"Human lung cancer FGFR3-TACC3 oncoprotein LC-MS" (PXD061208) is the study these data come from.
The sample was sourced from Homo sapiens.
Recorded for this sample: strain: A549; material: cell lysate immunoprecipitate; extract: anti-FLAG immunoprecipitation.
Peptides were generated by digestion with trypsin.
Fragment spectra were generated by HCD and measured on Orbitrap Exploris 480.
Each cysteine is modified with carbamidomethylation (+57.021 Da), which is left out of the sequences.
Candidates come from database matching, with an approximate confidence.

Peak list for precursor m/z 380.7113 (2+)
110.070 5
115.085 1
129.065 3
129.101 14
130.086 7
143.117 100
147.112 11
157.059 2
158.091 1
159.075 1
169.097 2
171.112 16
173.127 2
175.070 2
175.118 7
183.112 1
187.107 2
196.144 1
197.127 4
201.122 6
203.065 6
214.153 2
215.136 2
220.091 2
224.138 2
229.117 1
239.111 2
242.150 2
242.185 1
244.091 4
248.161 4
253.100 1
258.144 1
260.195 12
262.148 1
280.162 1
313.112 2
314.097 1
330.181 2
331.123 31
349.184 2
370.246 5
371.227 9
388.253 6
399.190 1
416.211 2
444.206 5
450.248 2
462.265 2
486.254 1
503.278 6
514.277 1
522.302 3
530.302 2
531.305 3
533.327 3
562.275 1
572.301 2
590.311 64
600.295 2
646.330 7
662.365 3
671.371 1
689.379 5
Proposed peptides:
1. AVSDQLK | 0.98
Formula: C32H57N9O12
Intensity explained: 77%
Bonds covered: 6 of 6
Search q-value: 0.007
Taxon: Homo sapiens
Measured neutral mass: 759.408 Da
Order not shown by the fragments: none
What each peak is:
y1-H2O+	129.10
y1-NH3+	130.09
a2+	143.12
y1+	147.11
VS-H2O internal	169.10
b2+	171.11
SD-CO internal	175.07
VS internal	187.11
SD internal	203.07
QL-CO internal	214.15
QL internal	242.15
y2-H2O+	242.19
DQ internal	244.09
b3+	258.14
y2+	260.20
SDQ-H2O internal	313.11
SDQ internal	331.12
y3-NH3+	371.23
y3+	388.25
SDQL internal	444.21
y4-NH3+	486.25
y4+	503.28
y5-H2O+	572.30
y5+	590.31
y6-H2O+	671.37
y6+	689.38